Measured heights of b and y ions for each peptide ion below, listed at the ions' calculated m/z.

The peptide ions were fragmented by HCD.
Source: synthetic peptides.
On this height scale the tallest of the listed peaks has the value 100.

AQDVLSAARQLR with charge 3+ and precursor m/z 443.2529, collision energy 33
175.119	28	y1
200.103	15	b2
288.203	4	y2
315.130	6	b3
401.238	19	y7^2+
457.780	27	y8^2+
507.314	32	y9^2+
527.282	1	b5
564.828	100	y10^2+
628.857	6	y11^2+

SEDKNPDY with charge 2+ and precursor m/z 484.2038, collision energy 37
182.081	100	y1
217.082	31	b2
297.108	11	y2
394.161	34	y3
460.204	12	b4
508.204	6	y4
574.247	36	b5

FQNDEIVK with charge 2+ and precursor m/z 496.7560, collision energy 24
147.113	28	y1
246.181	11	y2
276.134	37	b2
423.222	16	y7^2+
603.335	7	y5
717.378	100	y6
845.436	15	y7

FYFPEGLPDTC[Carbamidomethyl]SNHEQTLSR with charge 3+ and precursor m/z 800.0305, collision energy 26
175.119	1	y1
262.151	1	y2
311.139	40	b2
375.235	1	y3
458.207	6	b3
476.283	1	y4
555.260	1	b4
604.341	2	y5
616.278	1	y10^2+
666.802	5	y11^2+
733.384	2	y6
772.842	50	y13^2+
829.384	4	y14^2+
854.408	2	b7
857.894	18	y15^2+
870.443	1	y7
922.416	10	y16^2+
970.942	100	y17^2+
1044.476	17	y18^2+
1071.518	1	y9
1231.548	1	y10
1332.596	2	y11
1544.676	6	y13

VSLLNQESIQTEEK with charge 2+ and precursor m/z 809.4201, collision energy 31
147.113	13	y1
187.108	25	b2
276.155	19	y2
300.192	37	b3
405.198	13	y3
413.276	10	b4
506.246	49	y4
527.319	8	b5
546.264	1	y9^2+
603.286	4	y10^2+
634.304	44	y5
655.377	4	b6
659.828	3	y11^2+
747.388	26	y6
784.420	1	b7
834.420	71	y7
963.463	75	y8
1091.521	38	y9
1205.564	100	y10
1318.649	31	y11
1431.733	5	y12